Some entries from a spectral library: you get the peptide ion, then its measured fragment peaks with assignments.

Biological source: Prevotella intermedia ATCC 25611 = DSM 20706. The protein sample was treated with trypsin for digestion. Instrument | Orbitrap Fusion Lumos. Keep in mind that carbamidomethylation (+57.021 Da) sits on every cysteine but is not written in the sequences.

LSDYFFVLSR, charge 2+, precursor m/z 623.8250
129.102 = 9999
621.373 = 8578 (y5+)
768.441 = 8495 (y6+)
120.080 = 7333 (immonium F)
136.075 = 6581 (immonium Y)
228.134 = 6562
758.479 = 6518
110.071 = 6474
1046.533 = 6118 (y8+)
931.506 = 5087 (y7+)
147.113 = 4614
175.119 = 4470 (y1+)
1133.567 = 3950 (y9+)
183.113 = 3669 (b2-H2O+)
1019.590 = 3484
905.546 = 3327
298.140 = 3325 (b3-H2O+)
201.123 = 3049 (b2+)
173.128 = 2824 (a2+)
185.165 = 2800
316.151 = 2790 (b3+)
197.128 = 2724
211.108 = 2707
474.305 = 2588 (y4+)
558.362 = 2568
130.086 = 2488
215.139 = 2218
199.180 = 2184
217.097 = 2179
342.177 = 2164
169.133 = 2012
234.123 = 1907
671.446 = 1905
251.103 = 1805
260.198 = 1804
988.557 = 1627
101.071 = 1600
375.235 = 1561 (y3+)
200.139 = 1546
102.055 = 1526
How sure: 99%